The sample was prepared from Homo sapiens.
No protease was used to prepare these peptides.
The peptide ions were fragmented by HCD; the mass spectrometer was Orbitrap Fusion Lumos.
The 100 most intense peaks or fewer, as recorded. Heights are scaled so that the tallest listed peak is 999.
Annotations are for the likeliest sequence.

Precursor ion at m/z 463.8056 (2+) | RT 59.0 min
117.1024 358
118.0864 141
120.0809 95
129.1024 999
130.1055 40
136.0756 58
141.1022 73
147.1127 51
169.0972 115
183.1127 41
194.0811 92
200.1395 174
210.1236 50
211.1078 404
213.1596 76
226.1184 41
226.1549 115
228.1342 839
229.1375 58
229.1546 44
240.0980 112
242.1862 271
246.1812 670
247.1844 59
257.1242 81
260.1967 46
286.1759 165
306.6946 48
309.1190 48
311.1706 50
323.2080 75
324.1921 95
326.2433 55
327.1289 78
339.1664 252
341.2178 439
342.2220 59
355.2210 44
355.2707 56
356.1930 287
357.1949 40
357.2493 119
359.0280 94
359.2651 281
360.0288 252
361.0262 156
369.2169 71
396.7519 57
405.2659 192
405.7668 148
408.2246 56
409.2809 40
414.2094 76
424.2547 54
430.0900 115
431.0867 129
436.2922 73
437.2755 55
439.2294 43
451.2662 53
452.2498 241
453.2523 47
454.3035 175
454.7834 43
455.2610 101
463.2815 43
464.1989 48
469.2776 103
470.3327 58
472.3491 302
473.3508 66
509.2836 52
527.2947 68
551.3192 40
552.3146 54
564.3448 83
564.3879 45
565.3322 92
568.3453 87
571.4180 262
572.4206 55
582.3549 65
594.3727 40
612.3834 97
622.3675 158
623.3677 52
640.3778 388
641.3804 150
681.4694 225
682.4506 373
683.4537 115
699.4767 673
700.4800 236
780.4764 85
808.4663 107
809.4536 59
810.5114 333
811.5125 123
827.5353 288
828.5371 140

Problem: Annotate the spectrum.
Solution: y1+ +V at 118.0864 | y2+ +K at 246.1812 | y3+ +L at 359.2651 | y4+ +L at 472.3491 | y5+ +V at 571.4180 | y6+ +Q at 699.4767 | y7+ +Q at 827.5353 | b2+ +VQ at 228.1342 | b3+ +Q at 356.1930 | b4+ +V at 455.2610 | b5+ +L at 568.3453 | b7++ +LK at 405.2659 | y2-NH3+ at 229.1546 | y6-NH3+ at 682.4506 | y7-NH3+ at 810.5114 | b2-H2O+ at 210.1236 | b2-NH3+ at 211.1078 | b3-NH3+ at 339.1664 | b5-NH3+ at 551.3192 | b7-NH3++ at 396.7519 | a2+ at 200.1395 | internal VL at 213.1596 | internal LK at 242.1862 | internal QQ at 257.1242 | internal VLL at 326.2433 | internal QVL at 341.2178 | internal LLK at 355.2707 | internal QVLL at 454.3035 | internal QQVL at 469.2776 | b2+ M+1 at 229.1375 | y2+ M+1 at 247.1844 | internal QVL M+1 at 342.2220 | b3+ M+1 at 357.1949 | b7++ M+1 at 405.7668 | y4+ M+1 at 473.3508 | y5+ M+1 at 572.4206 | y6-NH3+ M+1 at 683.4537 | y6+ M+1 at 700.4800 | y7-NH3+ M+1 at 811.5125 | y7+ M+1 at 828.5371

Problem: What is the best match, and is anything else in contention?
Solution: VQQVLLKV
How sure: 0.99

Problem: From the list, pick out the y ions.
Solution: y1, y2, y3, y4, y5, y6 and y7.